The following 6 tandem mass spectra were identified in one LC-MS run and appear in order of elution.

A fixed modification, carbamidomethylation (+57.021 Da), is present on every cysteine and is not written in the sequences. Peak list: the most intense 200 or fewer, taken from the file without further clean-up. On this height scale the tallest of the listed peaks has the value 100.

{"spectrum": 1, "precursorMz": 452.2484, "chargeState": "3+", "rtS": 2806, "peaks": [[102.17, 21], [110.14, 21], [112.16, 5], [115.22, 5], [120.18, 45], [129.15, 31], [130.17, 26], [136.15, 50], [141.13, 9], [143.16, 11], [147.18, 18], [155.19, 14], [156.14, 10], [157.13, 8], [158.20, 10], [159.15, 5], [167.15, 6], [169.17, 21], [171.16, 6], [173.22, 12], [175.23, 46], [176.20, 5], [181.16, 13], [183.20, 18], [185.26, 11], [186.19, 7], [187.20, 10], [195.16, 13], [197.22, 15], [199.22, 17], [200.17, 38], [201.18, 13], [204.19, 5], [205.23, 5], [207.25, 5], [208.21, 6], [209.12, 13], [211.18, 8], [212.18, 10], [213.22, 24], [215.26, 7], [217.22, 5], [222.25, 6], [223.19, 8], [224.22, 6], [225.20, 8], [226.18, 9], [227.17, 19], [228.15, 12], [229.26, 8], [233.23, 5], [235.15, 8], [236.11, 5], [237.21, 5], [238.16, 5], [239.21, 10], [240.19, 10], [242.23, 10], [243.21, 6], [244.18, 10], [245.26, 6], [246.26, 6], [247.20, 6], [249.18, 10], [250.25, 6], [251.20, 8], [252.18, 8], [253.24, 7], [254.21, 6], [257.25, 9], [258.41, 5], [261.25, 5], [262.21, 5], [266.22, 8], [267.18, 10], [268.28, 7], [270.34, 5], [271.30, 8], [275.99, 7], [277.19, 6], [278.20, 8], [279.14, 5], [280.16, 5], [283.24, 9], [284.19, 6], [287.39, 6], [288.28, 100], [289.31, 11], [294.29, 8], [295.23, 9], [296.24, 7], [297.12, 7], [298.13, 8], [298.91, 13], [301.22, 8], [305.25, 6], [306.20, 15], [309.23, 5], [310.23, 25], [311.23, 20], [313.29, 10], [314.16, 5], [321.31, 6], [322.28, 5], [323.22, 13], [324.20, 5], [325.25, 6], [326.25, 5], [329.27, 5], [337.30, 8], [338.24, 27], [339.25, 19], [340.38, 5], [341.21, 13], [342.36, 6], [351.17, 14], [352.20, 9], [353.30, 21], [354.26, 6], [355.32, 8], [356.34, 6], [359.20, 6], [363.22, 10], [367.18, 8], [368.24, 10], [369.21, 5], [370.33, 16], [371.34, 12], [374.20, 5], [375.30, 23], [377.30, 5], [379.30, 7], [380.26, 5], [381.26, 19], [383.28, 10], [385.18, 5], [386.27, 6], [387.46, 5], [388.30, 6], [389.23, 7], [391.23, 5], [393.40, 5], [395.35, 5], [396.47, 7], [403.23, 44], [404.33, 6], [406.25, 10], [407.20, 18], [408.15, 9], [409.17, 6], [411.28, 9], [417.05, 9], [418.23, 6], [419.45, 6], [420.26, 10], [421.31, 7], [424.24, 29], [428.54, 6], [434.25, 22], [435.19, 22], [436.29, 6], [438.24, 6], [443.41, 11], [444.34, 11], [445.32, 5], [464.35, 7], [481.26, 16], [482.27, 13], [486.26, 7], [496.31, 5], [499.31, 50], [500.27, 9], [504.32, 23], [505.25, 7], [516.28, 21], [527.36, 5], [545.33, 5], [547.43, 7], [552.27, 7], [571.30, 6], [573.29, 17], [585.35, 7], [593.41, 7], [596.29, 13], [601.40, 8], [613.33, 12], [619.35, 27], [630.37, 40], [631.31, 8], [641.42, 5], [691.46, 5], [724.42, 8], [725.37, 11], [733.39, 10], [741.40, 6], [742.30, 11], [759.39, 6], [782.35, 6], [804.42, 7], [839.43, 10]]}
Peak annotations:
  175.23 y1
  288.28 y2
  403.23 y3
  516.28 y4
  630.37 y5
  759.39 y6
  257.25 b2
  129.15 b2++
  370.33 b3
  499.31 b4
  596.29 b5
  298.91 b5++
  725.37 b6
  363.22 b6++
  839.43 b7
  239.21 b2-H2O
  481.26 b4-H2O
  404.33 y3 M+1
  500.27 b4 M+1
  631.31 y5 M+1
Candidates:
#1 KQLEPENLDLR 99%
Molecular formula: C58H99N17O20 | Monoisotopic mass: 1353.7252 Da | Intensity explained: 21% | Protein's organism: Salmonella phage | Measured neutral mass: 1353.723 Da

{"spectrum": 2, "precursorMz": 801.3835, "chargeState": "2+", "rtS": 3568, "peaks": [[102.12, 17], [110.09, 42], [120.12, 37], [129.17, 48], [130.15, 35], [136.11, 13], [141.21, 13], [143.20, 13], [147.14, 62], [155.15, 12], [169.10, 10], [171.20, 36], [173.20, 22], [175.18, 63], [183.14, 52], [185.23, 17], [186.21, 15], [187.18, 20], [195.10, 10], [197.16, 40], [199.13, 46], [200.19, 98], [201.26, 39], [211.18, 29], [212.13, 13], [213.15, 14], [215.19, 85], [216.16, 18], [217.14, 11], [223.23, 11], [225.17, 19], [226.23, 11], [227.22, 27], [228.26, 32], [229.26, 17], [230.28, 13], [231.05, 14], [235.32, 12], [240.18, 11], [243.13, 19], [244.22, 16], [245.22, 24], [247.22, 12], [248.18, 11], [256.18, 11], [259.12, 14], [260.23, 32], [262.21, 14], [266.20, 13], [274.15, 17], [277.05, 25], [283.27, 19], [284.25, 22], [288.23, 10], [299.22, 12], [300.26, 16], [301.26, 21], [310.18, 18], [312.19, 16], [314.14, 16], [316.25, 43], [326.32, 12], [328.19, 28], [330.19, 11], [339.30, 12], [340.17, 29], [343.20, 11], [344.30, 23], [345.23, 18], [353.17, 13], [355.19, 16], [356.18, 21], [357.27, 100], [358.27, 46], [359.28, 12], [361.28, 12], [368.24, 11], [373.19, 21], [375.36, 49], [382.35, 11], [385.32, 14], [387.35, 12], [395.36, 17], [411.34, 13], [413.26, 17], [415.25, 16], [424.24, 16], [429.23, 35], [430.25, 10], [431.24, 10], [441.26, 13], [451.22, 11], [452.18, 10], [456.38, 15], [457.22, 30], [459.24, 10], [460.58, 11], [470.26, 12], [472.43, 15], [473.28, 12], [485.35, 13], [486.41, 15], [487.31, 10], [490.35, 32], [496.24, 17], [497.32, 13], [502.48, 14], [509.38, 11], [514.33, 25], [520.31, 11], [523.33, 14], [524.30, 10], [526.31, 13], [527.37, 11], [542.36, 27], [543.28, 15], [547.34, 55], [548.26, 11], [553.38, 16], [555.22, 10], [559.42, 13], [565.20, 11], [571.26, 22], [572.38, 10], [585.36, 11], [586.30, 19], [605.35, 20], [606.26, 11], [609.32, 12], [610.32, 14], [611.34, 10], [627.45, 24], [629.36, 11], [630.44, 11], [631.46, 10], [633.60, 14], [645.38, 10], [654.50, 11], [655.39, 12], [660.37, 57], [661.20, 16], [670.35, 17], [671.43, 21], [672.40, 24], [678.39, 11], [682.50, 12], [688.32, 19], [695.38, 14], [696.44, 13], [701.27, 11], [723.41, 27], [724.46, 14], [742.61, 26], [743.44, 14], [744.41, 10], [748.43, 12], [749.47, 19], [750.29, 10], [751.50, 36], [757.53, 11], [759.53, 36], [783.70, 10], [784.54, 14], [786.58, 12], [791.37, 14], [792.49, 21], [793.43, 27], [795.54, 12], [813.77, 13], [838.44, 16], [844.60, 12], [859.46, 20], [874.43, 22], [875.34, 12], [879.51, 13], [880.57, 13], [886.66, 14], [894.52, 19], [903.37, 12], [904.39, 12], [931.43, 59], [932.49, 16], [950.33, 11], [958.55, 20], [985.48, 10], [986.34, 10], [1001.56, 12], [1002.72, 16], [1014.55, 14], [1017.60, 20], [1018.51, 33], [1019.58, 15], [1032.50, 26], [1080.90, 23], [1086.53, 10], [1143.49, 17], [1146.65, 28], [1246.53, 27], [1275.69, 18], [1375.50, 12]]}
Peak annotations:
  147.14 y1
  260.23 y2
  357.27 y3
  585.36 y5
  748.43 y6
  879.51 y7
  228.26 b2
  343.20 b3
  457.22 b4
  586.30 b5
  723.41 b6
  129.17 y1-H2O
  211.18 b2-NH3
  200.19 a2
  429.23 a4
  792.49 prec-H2O++
  110.09 imm. H
  136.11 imm. Y
  724.46 b6 M+1
Candidates:
#1 NIDNEHMYLDPIK 99%
Molecular formula: C70H108N18O23S | Monoisotopic mass: 1600.7555 Da | Intensity explained: 16% | Measured neutral mass: 1600.752 Da

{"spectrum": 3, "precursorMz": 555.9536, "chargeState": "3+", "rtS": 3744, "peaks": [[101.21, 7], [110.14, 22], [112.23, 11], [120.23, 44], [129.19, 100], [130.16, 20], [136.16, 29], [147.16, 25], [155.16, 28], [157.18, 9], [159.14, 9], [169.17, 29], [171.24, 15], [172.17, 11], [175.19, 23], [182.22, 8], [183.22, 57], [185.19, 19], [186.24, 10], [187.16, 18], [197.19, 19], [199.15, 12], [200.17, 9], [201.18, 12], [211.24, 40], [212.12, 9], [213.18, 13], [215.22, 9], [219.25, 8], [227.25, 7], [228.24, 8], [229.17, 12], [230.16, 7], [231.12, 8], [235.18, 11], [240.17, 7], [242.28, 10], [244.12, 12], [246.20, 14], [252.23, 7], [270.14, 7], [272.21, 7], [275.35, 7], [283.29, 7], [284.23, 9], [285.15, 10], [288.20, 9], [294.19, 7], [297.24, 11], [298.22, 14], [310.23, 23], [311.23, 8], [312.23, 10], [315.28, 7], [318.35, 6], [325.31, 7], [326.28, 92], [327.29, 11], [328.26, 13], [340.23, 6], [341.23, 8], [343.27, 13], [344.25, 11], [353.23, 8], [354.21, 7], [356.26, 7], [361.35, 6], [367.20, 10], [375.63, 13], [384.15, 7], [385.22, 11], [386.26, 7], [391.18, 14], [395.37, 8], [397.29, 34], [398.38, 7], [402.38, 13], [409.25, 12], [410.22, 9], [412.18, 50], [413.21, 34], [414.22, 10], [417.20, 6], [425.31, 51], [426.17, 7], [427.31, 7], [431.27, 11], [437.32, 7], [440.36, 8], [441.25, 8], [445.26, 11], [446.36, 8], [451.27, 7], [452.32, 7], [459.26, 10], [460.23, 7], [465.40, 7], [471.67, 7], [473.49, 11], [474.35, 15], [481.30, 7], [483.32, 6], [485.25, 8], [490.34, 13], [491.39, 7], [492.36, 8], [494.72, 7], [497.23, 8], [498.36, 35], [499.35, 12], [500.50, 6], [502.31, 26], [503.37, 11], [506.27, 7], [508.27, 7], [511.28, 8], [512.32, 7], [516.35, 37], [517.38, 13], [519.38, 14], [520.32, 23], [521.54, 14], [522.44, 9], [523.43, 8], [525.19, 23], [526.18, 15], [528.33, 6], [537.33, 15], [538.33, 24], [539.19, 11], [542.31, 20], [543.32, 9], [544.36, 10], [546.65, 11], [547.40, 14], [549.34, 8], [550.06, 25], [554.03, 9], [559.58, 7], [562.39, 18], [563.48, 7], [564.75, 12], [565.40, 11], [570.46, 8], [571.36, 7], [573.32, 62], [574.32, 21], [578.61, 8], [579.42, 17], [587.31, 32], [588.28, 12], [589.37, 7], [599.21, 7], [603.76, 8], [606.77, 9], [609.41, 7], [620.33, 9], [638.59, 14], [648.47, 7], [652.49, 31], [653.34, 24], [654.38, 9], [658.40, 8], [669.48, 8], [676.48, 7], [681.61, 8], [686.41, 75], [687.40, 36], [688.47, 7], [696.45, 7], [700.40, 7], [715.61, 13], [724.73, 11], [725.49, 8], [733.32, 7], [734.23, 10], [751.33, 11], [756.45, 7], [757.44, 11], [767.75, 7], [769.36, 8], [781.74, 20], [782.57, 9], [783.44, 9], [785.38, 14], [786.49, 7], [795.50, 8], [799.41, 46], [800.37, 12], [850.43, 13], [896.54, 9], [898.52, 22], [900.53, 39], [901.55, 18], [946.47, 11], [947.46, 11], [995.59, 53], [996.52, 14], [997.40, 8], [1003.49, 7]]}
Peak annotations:
  147.16 y1
  310.23 y2
  409.25 y3
  537.33 y4
  652.49 y5
  799.41 y6
  898.52 y7
  995.59 y8
  498.36 y8++
  562.39 y9++
  315.28 b3
  565.40 b10++
  129.19 y1-H2O
  412.18 b4-H2O
  425.31 b8-H2O++
  120.23 imm. F
  136.16 imm. Y
  800.37 y6 M+1
  996.52 y8 M+1
Candidates:
#1 QADDLKPVFDQVYK 99%
Molecular formula: C76H116N18O24 | Monoisotopic mass: 1664.8410 Da | Intensity explained: 20% | Measured neutral mass: 1664.839 Da

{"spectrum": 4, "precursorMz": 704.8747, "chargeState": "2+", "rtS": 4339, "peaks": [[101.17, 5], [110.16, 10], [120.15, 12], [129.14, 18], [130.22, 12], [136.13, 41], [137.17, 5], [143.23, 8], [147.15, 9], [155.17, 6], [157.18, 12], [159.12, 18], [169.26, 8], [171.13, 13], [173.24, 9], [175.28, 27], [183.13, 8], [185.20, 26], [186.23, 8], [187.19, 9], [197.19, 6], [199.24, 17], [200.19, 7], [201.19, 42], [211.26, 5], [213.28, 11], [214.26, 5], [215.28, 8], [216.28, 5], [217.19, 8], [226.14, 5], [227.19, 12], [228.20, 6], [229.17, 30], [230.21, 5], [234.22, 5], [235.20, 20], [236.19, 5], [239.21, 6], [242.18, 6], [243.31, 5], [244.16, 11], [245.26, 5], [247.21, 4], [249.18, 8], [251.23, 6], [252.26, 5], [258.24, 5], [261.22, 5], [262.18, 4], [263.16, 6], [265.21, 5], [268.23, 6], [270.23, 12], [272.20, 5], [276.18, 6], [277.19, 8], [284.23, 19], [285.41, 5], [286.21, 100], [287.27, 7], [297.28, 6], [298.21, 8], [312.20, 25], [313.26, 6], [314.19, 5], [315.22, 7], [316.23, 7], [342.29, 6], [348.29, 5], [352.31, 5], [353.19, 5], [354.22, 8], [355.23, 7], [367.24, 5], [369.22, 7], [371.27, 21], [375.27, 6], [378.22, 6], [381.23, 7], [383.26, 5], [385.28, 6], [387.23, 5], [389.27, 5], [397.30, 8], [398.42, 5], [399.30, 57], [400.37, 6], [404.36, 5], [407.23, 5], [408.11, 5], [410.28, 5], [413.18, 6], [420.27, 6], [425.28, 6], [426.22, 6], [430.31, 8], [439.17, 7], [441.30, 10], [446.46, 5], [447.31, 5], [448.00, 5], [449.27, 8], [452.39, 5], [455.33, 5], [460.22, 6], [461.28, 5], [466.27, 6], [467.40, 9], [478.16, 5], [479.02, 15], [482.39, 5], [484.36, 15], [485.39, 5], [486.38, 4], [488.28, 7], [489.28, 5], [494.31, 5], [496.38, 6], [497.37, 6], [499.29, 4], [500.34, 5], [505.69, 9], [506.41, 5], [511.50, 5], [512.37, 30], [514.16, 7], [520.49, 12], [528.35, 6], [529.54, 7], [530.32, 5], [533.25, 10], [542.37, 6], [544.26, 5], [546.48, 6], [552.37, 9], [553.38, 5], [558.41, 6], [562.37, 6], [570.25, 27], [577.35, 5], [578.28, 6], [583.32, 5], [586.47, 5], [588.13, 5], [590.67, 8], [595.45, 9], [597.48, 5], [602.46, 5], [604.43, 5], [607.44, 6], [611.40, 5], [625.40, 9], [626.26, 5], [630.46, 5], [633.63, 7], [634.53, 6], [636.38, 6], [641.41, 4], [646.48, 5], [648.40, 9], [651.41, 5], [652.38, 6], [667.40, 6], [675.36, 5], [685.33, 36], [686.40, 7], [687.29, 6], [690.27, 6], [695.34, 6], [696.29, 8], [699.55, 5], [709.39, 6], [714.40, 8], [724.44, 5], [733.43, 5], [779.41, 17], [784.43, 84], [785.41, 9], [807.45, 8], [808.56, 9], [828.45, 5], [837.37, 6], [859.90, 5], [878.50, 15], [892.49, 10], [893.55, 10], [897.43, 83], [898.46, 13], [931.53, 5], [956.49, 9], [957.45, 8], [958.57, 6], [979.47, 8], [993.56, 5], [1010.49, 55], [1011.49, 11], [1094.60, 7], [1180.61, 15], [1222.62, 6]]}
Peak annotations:
  175.28 y1
  312.20 y2
  441.30 y3
  570.25 y4
  685.33 y5
  784.43 y6
  897.43 y7
  1010.49 y8
  1180.61 y10
  229.17 b2
  286.21 b3
  399.30 b4
  512.37 b5
  625.40 b6
  724.44 b7
  157.18 y1-H2O
  993.56 y8-NH3
  268.23 b3-H2O
  381.23 b4-H2O
  494.31 b5-H2O
  607.44 b6-H2O
  201.19 a2
  258.24 a3
  371.27 a4
  484.36 a5
  110.16 imm. H
  400.37 b4 M+1
  686.40 y5 M+1
  785.41 y6 M+1
  898.46 y7 M+1
  1011.49 y8 M+1
Candidates:
#1 DLGLLIVDEEHR 99%
Molecular formula: C61H101N17O21 | Monoisotopic mass: 1407.7358 Da | Intensity explained: 39% | Measured neutral mass: 1407.735 Da

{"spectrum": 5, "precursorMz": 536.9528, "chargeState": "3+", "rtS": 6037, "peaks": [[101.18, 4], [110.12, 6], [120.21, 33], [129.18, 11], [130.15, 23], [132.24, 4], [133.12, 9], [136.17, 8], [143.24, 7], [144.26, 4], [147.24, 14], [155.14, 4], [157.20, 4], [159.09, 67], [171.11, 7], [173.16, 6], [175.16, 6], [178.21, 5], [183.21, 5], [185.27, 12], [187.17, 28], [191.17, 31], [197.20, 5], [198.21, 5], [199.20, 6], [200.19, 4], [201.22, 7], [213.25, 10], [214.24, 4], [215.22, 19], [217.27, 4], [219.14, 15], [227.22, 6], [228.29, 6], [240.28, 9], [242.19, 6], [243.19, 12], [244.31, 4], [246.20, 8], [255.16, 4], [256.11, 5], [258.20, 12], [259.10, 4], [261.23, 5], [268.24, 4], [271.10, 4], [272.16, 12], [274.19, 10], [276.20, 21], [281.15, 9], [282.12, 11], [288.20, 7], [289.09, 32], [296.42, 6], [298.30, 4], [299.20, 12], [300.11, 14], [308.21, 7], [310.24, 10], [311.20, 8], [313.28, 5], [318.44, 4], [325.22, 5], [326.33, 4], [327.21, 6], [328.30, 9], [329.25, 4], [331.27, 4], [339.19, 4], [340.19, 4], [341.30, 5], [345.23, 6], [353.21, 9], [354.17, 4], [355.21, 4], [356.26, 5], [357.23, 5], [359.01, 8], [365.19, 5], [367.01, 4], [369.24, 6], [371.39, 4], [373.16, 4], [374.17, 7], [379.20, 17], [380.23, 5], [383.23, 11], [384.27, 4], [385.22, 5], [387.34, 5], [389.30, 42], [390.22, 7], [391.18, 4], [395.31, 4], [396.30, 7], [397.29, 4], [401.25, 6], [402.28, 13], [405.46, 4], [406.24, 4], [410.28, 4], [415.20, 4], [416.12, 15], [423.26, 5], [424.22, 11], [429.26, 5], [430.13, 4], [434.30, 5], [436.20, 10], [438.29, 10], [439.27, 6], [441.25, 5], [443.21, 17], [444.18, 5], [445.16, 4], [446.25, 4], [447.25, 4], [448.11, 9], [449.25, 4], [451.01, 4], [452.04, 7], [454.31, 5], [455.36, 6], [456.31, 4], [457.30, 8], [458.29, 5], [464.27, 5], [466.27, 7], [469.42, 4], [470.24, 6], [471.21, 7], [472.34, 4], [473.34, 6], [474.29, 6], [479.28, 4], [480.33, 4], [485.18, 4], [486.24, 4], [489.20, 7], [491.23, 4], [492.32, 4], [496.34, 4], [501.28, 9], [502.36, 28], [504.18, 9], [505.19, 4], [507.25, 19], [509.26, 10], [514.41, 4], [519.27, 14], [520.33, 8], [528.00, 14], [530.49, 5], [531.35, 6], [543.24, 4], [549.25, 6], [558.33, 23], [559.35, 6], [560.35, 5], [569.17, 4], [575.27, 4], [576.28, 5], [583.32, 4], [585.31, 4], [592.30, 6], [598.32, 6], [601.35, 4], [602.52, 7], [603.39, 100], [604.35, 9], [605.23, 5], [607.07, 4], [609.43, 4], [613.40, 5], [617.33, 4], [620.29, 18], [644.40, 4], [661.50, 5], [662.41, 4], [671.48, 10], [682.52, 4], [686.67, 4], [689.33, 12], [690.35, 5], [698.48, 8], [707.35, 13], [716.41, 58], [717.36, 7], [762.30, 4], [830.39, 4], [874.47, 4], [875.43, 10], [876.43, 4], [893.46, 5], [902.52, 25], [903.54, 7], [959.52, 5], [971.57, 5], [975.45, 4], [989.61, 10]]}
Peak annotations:
  147.24 y1
  276.20 y2
  389.30 y3
  502.36 y4
  603.39 y5
  716.41 y6
  902.52 y7
  989.61 y8
  219.14 b2
  379.20 b3
  507.25 b4
  620.29 b5
  707.35 b6
  893.46 b7
  130.15 y1-NH3
  258.20 y2-H2O
  689.33 b6-H2O
  875.43 b7-H2O
  438.29 b7-H2O++
  191.17 a2
  120.21 imm. F
  159.09 imm. W
  380.23 b3 M+1
  390.22 y3 M+1
  604.35 y5 M+1
  717.36 y6 M+1
  903.54 y7 M+1
Candidates:
#1 AFCQLSWLTILEK 99%
Molecular formula: C75H117N17O20S | Monoisotopic mass: 1607.8382 Da | Intensity explained: 36% | Protein's organism: Salmonella phage | Measured neutral mass: 1607.837 Da

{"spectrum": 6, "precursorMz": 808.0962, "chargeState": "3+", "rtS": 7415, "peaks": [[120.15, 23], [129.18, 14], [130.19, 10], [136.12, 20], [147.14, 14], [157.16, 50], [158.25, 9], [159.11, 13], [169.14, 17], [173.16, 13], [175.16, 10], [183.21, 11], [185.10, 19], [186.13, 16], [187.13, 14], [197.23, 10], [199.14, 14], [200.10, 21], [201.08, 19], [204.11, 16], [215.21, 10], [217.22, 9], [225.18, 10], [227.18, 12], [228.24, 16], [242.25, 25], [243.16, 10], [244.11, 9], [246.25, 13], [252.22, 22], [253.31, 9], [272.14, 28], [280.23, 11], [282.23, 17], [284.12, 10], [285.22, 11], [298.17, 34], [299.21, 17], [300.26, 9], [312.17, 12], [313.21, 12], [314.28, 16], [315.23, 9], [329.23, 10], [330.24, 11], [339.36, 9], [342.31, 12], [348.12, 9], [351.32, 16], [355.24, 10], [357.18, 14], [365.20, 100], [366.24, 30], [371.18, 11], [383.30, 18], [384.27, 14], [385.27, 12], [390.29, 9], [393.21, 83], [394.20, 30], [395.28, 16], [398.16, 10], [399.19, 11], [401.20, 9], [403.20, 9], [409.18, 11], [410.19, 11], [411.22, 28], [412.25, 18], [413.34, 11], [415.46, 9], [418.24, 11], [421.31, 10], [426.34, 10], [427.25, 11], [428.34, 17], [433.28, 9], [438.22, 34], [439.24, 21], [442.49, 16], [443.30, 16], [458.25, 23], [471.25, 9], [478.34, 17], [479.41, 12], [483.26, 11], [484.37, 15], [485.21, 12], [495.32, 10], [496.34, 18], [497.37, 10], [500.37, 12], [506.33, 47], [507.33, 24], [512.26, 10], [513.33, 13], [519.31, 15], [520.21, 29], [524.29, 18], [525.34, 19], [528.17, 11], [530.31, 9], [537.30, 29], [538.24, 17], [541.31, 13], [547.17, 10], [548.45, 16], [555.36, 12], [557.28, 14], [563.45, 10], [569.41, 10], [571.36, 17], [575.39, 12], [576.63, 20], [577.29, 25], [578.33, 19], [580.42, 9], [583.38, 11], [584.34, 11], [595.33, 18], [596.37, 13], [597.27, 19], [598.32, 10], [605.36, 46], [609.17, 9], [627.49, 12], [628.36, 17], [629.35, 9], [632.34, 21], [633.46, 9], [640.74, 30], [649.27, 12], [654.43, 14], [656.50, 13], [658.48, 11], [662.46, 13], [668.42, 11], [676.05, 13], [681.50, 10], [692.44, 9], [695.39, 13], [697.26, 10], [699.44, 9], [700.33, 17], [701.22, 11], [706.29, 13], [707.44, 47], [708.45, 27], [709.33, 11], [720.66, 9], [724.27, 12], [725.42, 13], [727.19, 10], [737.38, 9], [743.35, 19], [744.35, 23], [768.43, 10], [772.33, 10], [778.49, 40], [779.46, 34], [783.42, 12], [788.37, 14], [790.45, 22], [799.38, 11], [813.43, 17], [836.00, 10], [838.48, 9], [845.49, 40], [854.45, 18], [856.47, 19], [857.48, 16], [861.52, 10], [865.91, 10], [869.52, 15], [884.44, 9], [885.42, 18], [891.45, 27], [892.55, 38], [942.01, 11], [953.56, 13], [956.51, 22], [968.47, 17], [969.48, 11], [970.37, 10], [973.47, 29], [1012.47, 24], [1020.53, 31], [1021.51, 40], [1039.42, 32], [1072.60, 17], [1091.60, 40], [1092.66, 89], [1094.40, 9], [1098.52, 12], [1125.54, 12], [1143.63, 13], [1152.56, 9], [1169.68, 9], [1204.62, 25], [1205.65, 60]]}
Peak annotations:
  175.16 y1
  458.25 y3
  557.28 y4
  628.36 y5
  743.35 y6
  856.47 y7
  1098.52 y9
  1169.68 y10
  571.36 b5
  700.33 b6
  813.43 b7
  884.44 b8
  1012.47 b9
  1125.54 b10
  563.45 b10++
  627.49 b11++
  157.16 y1-H2O
  272.14 y2 or b2
  159.11 imm. W
  629.35 y5 M+1
Candidates:
#1 DRDIAELAQLQAEILDAVWPR 90%
Molecular formula: C107H172N30O34 | Monoisotopic mass: 2421.2652 Da | Intensity explained: 10% | Measured neutral mass: 2421.267 Da

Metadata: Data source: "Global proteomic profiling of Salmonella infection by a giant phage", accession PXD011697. The sample originates from Salmonella phage SPN3US. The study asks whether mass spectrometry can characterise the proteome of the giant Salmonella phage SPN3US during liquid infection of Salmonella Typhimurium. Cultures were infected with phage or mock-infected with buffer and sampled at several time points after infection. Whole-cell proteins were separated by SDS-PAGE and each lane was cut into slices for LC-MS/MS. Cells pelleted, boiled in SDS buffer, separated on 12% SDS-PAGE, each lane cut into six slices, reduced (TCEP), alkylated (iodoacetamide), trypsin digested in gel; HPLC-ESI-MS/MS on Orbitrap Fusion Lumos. Sample details: material: cells; medium: M9CA medium with glucose. The protein sample was treated with trypsin for digestion. Instrument used: Orbitrap Fusion Lumos. Expect fragment mass errors of up to 0.5 m/z.